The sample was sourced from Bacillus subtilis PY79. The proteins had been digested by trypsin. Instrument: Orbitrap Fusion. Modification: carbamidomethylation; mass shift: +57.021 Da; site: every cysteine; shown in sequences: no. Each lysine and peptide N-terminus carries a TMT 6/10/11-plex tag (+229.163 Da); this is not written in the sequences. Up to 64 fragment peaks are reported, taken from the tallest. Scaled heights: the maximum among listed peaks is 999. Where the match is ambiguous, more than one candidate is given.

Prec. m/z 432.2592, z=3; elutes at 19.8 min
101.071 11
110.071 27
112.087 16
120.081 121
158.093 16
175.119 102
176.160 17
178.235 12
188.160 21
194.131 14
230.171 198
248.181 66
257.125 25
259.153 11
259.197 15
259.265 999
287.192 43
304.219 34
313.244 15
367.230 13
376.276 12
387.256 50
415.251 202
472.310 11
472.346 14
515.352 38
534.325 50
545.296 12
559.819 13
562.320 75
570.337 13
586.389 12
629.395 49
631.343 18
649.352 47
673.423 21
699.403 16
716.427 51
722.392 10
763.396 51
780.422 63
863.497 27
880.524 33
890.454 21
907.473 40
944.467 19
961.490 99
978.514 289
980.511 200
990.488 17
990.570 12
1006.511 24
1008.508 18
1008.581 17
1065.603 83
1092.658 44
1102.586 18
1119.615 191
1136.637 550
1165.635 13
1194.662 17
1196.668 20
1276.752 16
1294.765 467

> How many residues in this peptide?
The peptide is 7 residues long.

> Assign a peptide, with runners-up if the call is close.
{"GQFSNKR": "99%"}

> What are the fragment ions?
Imm-Q (101.071), Imm-R-NH3 (112.087), Imm-F (120.081), y1-NH3 (158.093), y1 (175.119), whole tag (230.171), a1 (259.197), b1 (287.192), y4^2 (367.230), a2 (387.256), b2 (415.251), y2-NH3 (515.352), a3 (534.325), b3-NH3 (545.296), b3 (562.320), y3-NH3 (629.395), b4-H2O (631.343), b4 (649.352), y4-NH3 (716.427), b5 (763.396), y5-NH3 (863.497), y5 (880.524), y6-H2O (990.570), y6 (1008.581), parent (1294.765)

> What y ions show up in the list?
y1, y4, y5 and y6.

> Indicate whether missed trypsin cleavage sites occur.
The count is 1, after K6.

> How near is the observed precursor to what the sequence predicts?
The calculated m/z is 432.2592, so the error is -0.1 ppm.